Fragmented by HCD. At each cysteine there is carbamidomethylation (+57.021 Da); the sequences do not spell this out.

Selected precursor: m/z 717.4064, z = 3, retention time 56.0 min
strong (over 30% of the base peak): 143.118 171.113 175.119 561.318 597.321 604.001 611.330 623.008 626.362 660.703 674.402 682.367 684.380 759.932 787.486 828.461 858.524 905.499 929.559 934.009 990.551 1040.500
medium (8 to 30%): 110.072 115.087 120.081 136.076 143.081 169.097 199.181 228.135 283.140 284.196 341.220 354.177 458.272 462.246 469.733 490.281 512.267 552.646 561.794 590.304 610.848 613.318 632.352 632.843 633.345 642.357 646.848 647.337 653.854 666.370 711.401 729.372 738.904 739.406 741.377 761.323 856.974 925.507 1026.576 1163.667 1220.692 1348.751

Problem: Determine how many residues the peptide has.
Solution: The peptide has 22 residues.

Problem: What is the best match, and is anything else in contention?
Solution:
  VALGPGHGLQGPHAALLAAMLR, near certain

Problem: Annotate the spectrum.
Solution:
mz,ion
110.072,imm. H
115.087,int. AA-28
143.081,int. AA
143.118,a(2)
171.113,b(2)
175.119,y(1)
283.140,int. QGP
284.196,b(3)
341.220,b(4)
462.246,int. PGHGL
490.281,y(4)
561.318,y(5)
590.304,int. PGHGLQ
610.848,y(12)^2
611.330,b(13)^2
623.008,y(19)^3
632.352,b(7)
646.848,b(14)^2
660.703,y(20)^3
666.370,y(13)-17^2
674.402,y(6)
682.367,b(15)^2
684.380,y(21)^3
711.401,precursor-18^3
738.904,b(16)^2
739.406,b(16)^2 M+1
759.932,y(15)^2
787.486,y(7)
828.461,y(16)^2
856.974,y(17)^2
858.524,y(8)
905.499,y(18)^2
929.559,y(9)
934.009,y(19)^2
990.551,y(20)^2
1163.667,y(11)
1220.692,y(12)
1348.751,y(13)